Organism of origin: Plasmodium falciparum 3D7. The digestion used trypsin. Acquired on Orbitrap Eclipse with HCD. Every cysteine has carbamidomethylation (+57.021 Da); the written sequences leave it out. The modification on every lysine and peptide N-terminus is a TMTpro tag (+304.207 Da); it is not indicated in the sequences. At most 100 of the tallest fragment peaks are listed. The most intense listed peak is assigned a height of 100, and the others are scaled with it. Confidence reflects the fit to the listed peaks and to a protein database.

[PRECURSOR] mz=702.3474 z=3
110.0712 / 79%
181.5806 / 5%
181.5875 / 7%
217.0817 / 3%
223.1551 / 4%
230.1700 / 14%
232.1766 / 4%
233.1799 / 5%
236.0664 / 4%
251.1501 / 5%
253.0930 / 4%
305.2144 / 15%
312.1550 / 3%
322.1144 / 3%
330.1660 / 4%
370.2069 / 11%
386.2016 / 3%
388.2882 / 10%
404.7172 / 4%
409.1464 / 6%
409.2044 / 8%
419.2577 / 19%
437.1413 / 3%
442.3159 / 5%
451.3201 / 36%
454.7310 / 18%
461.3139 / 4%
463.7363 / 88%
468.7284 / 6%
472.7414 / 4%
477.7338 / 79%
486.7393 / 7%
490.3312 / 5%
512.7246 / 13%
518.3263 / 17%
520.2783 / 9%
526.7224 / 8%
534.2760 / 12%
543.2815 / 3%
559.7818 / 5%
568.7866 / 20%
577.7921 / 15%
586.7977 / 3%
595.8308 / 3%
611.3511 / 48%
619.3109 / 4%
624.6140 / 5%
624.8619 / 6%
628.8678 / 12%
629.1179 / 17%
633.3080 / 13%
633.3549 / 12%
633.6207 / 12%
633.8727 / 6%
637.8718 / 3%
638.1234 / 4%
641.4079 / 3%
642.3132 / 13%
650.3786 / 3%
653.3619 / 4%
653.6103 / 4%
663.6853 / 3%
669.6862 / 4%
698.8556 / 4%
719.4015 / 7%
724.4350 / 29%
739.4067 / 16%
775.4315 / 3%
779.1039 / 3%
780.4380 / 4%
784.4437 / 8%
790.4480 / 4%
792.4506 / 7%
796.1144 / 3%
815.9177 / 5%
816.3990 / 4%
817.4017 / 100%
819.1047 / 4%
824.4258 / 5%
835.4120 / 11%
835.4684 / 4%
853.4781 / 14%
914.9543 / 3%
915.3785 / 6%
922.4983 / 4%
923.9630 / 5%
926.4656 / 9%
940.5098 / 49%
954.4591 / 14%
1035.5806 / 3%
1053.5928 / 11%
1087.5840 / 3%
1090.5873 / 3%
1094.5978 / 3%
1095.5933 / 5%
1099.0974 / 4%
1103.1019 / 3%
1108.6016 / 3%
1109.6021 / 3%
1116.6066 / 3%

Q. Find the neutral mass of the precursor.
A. 2104.020 Da, which is the difference m/z − 1.00728 multiplied by 3.

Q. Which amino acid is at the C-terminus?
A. Lysine, symbol K.

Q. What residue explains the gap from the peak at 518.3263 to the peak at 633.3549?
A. They sit 115.0286 apart, and that matches aspartate (D) (residue mass 115.0269).

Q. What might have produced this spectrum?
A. NVDS[Phospho]DHLSELCK, 99%

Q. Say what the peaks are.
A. {"y1": 451.3201, "y2": 611.3511, "y3": 724.4350, "y4": 853.4781, "y5": 940.5098, "y6": 1053.5928, "y7^2+": 595.8308, "b1": 419.2577, "b2": 518.3263, "b3": 633.3549, "b5": 915.3785, "b6^2+": 526.7224, "y4-H2O": 835.4684, "y5-H2O": 922.4983, "y6-H2O": 1035.5806, "b5-H3PO4": 817.4017, "b6-H3PO4": 954.4591, "b6-H3PO4^2+": 477.7338, "b7-H3PO4^2+": 534.2760, "b8-H3PO4^2+": 577.7921, "b9-H3PO4^2+": 642.3132, "b10-H3PO4^2+": 698.8556, "a2": 490.3312, "precursor-H3PO4^3+": 669.6862, "SE internal": 217.0817, "HL-CO internal": 223.1551, "HL internal": 251.1501, "DH internal": 253.0930, "LSE-H2O internal": 312.1550, "LSE internal": 330.1660, "imm H": 110.0712, "cleaved tag": 305.2144}

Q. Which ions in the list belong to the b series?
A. b1, b2, b3, b5 and b6.